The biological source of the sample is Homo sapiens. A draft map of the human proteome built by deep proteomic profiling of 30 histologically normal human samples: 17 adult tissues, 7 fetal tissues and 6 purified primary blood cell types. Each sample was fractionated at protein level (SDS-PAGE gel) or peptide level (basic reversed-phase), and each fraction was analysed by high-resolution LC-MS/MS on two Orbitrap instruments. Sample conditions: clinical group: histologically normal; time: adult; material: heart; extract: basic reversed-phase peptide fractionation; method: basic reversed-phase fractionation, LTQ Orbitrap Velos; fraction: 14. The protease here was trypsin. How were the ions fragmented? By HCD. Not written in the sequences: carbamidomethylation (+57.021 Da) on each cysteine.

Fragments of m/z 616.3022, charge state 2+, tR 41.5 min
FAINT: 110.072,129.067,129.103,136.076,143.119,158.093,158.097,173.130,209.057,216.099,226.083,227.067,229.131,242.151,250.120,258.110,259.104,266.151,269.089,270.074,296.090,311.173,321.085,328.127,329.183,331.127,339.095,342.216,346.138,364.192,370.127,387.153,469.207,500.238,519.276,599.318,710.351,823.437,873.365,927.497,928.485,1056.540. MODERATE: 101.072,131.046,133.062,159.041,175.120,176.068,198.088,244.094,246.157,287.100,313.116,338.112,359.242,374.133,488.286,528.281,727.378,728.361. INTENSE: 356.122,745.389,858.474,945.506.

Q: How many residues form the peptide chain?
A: Peptide length = 10 residues.

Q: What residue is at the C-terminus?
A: Arginine, i.e. R.

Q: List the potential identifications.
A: [Carbamyl]-DQSLQEELAR (99%)

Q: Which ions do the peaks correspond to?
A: 175.120 y(1), 246.157 y(2), 359.242 y(3), 488.286 y(4), 745.389 y(6), 858.474 y(7), 945.506 y(8), 159.041 b(1), 287.100 b(2), 374.133 b(3), 873.365 b(7), 158.093 y(1)-NH3, 229.131 y(2)-NH3, 342.216 y(3)-NH3, 599.318 y(5)-H2O, 727.378 y(6)-H2O, 728.361 y(6)-NH3, 364.192 y(6)-H2O 2+, 927.497 y(8)-H2O, 928.485 y(8)-NH3, 1056.540 y(9)-NH3, 528.281 y(9)-H2O 2+, 269.089 b(2)-H2O, 270.074 b(2)-NH3, 356.122 b(3)-H2O, 469.207 b(4)-H2O, 131.046 a(1), 259.104 a(2), 346.138 a(3), 198.088 int(QS-H2O), 216.099 int(QS), 242.151 int(LQ), 258.110 int(QE), 311.173 int(QSL-H2O), 329.183 int(QSL), 387.153 int(QEE), 500.238 int(LQEE), 101.072 Imm-Q

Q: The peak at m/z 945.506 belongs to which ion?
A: At m/z 945.506 the ion is y(8), which denotes the last 8 residues (SLQEELAR), charge 1+.

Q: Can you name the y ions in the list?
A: y1, y2, y3, y4, y6, y7 and y8.

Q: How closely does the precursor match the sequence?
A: Taking 616.2993 as the calculated m/z, the error equals +4.7 ppm.